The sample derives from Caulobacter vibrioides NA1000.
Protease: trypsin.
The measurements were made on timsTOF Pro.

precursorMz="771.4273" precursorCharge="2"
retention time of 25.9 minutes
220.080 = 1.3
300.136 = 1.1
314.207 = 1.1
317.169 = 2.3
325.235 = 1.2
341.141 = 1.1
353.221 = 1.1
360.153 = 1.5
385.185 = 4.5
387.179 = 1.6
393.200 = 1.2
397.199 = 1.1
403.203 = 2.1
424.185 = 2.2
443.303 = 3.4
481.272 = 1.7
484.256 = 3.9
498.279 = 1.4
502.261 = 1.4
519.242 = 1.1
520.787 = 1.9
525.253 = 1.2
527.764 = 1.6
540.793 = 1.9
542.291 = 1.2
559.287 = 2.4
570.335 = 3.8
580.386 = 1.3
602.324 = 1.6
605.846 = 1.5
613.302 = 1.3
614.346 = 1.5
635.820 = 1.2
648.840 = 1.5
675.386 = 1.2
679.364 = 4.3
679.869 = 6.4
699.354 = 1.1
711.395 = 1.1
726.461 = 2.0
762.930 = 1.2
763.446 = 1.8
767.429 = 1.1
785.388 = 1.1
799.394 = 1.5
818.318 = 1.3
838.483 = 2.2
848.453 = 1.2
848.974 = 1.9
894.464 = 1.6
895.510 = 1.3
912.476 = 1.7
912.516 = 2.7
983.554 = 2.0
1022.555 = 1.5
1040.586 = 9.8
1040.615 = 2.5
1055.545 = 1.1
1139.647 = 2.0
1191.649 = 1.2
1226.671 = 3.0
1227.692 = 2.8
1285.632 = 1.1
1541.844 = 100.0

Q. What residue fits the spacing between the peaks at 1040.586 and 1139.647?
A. Difference 99.061, in line with valine (V) (residue mass 99.068).

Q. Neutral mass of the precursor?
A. Take the m/z, subtract 1.00728, multiply what remains by 2, and you get 1540.840 Da.

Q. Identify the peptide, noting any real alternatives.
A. AIMSVGAGEQRPVVK
Conf.: 99%
Lower-ranked matches: none found

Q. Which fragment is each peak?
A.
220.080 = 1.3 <n/a>
300.136 = 1.1 <n/a>
314.207 = 1.1 <n/a>
317.169 = 2.3 <n/a>
325.235 = 1.2 <n/a>
341.141 = 1.1 <n/a>
353.221 = 1.1 <n/a>
360.153 = 1.5 <n/a>
385.185 = 4.5 <b(4)-H2O>
387.179 = 1.6 <n/a>
393.200 = 1.2 <n/a>
397.199 = 1.1 <n/a>
403.203 = 2.1 <b(4)>
424.185 = 2.2 <n/a>
443.303 = 3.4 <n/a>
481.272 = 1.7 <n/a>
484.256 = 3.9 <b(5)-H2O>
498.279 = 1.4 <n/a>
502.261 = 1.4 <b(5)>
519.242 = 1.1 <n/a>
520.787 = 1.9 <y(10)²⁺>
525.253 = 1.2 <n/a>
527.764 = 1.6 <n/a>
540.793 = 1.9 <n/a>
542.291 = 1.2 <n/a>
559.287 = 2.4 <b(6)>
570.335 = 3.8 <y(11)²⁺>
580.386 = 1.3 <n/a>
602.324 = 1.6 <n/a>
605.846 = 1.5 <n/a>
613.302 = 1.3 <n/a>
614.346 = 1.5 <n/a>
635.820 = 1.2 <n/a>
648.840 = 1.5 <b(13)²⁺>
675.386 = 1.2 <n/a>
679.364 = 4.3 <y(13)²⁺>
679.869 = 6.4 <y(13)²⁺+i>
699.354 = 1.1 <n/a>
711.395 = 1.1 <n/a>
726.461 = 2.0 <y(6)>
762.930 = 1.2 <n/a>
763.446 = 1.8 <n/a>
767.429 = 1.1 <n/a>
785.388 = 1.1 <n/a>
799.394 = 1.5 <n/a>
818.318 = 1.3 <n/a>
838.483 = 2.2 <y(7)-NH3>
848.453 = 1.2 <n/a>
848.974 = 1.9 <n/a>
894.464 = 1.6 <n/a>
895.510 = 1.3 <y(8)-NH3>
912.476 = 1.7 <n/a>
912.516 = 2.7 <y(8)>
983.554 = 2.0 <y(9)>
1022.555 = 1.5 <y(10)-H2O>
1040.586 = 9.8 <y(10)>
1040.615 = 2.5 <n/a>
1055.545 = 1.1 <n/a>
1139.647 = 2.0 <y(11)>
1191.649 = 1.2 <n/a>
1226.671 = 3.0 <y(12)>
1227.692 = 2.8 <n/a>
1285.632 = 1.1 <n/a>
1541.844 = 100.0 <precursor>

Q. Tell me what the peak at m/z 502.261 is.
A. At m/z 502.261: b(5), corresponding to the first 5 residues (AIMSV), charge 1+.